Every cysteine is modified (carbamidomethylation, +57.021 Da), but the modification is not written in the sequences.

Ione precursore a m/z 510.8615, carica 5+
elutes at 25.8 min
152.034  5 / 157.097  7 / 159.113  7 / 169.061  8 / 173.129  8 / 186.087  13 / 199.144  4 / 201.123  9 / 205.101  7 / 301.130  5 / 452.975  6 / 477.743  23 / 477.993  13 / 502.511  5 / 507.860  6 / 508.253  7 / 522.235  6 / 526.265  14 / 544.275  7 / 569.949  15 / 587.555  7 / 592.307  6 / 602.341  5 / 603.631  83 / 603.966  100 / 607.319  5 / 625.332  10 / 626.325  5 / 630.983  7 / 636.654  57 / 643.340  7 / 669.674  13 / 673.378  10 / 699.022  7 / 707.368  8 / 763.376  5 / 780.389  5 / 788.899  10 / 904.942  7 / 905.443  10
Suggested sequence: GQGTLSVVTMYHAKAKDQLTCNK (probable, 90%)
Theoretical neutral mass: 2549.2730 Da; Bonds covered: 9 of 22; Stretches of unproven order: G1-Q2, G3-S6, H12-D17, Q18-L19, T20-K23
Annotated peaks: 169.061: b2-NH3, 173.129: internal-LS-CO, 186.087: b2, 199.144: internal-VV, 201.123: internal-LS, 301.130: internal-YH, 522.235: y4, 526.265: y13 3+, 544.275: b6, 569.949: y14 3+, 603.631: y15 3+, 603.966: y15 3+ isotope, 625.332: b7-H2O, 636.654: y16 3+, 643.340: b7, 669.674: y17 3+, 707.368: y12 2+, 763.376: y6, 780.389: y13-NH3 2+, 788.899: y13 2+, 904.942: y15 2+, 905.443: y15 2+ isotope

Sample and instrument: For digestion, trypsin was used. Fragmentation | HCD.